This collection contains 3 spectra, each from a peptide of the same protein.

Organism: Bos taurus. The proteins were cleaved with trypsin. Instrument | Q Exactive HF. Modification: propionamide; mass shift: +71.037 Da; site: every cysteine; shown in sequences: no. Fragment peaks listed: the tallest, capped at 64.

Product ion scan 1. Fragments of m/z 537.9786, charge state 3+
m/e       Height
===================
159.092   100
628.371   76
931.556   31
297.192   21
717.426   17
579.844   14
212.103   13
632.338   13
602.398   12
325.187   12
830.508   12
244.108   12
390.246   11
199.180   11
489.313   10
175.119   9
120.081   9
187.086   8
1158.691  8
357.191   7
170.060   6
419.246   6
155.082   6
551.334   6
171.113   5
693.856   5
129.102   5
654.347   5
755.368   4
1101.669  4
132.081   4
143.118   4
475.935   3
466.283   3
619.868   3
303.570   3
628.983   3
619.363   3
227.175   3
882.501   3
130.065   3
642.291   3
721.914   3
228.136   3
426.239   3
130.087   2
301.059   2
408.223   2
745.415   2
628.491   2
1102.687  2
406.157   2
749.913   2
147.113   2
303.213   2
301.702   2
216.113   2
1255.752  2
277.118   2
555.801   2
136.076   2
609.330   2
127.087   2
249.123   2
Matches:
1. LGWPGGITLDLVSKR (prob. 99%)
Interpreted peaks: 127.09 internal PG-CO, 143.12 a2+, 155.08 internal PG, 159.09 W immonium, 171.11 b2+, 175.12 y1+, 212.10 internal PGG, 216.11 internal GW-CO, 244.11 internal GW, 301.70 y5++, 303.21 y2+, 325.19 internal PGGI, 357.19 b3+, 390.25 y3+, 466.28 y8++, 489.31 y4+, 551.33 y10++, 579.84 y11++, 602.40 y5+, 619.36 y12-H2O++, 619.87 y12-H2O++ isotope, 628.37 y12++, 717.43 y6+, 830.51 y7+, 931.56 y8+, 1101.67 y10+, 1158.69 y11+

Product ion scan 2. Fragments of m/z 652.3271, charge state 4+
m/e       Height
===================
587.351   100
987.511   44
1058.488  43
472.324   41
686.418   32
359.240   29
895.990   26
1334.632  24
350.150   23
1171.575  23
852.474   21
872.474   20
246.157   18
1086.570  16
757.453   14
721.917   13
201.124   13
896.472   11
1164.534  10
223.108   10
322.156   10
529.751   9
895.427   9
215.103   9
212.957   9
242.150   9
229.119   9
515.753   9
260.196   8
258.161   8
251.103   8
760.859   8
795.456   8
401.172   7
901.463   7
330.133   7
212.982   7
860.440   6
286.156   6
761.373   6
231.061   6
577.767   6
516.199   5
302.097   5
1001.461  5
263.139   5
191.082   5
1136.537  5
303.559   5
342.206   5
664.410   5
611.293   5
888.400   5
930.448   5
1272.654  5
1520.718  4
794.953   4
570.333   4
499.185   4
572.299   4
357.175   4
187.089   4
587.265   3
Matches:
1. GLALDHSSNYIYWVDDAVDLIAR (prob. 99%)
Interpreted peaks: 201.12 internal LD-CO, 215.10 internal VD, 229.12 internal LD, 231.06 internal DD, 242.15 b3+, 246.16 y2+, 258.16 internal WV-CO, 286.16 internal WV, 302.10 internal DDA, 322.16 internal YW-CO, 350.15 internal YW, 359.24 y3+, 472.32 y4+, 529.75 b10++, 587.35 y5+, 686.42 y6+, 757.45 y7+, 760.86 b13++, 872.47 y8+, 895.43 b9+, 987.51 y9+, 1001.46 b18-H2O++, 1058.49 b10+, 1086.57 y10+, 1171.58 b11+, 1272.65 y11+, 1334.63 b12+, 1520.72 b13+

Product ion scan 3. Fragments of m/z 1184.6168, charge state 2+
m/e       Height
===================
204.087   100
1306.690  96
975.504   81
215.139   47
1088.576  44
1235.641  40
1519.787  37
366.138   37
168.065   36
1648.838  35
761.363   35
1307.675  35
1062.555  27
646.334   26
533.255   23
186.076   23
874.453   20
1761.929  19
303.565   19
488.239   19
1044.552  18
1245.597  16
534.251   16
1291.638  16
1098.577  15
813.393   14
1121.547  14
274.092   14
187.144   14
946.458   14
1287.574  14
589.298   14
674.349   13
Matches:
1. TLFTGSLENVAFITLDIEEQK (prob. 99%)
Interpreted peaks: 187.14 a2+, 215.14 b2+, 533.26 y4+, 589.30 b6-H2O+, 646.33 y5+, 761.36 y6+, 874.45 y7+, 946.46 b9-NH3+, 975.50 y8+, 1044.55 b10-H2O+, 1062.56 b10+, 1088.58 y9+, 1235.64 y10+, 1306.69 y11+, 1519.79 y13+, 1648.84 y14+, 1761.93 y15+

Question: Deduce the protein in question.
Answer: Low-density lipoprotein receptor-related protein 2 (LRP2, F1N6H1).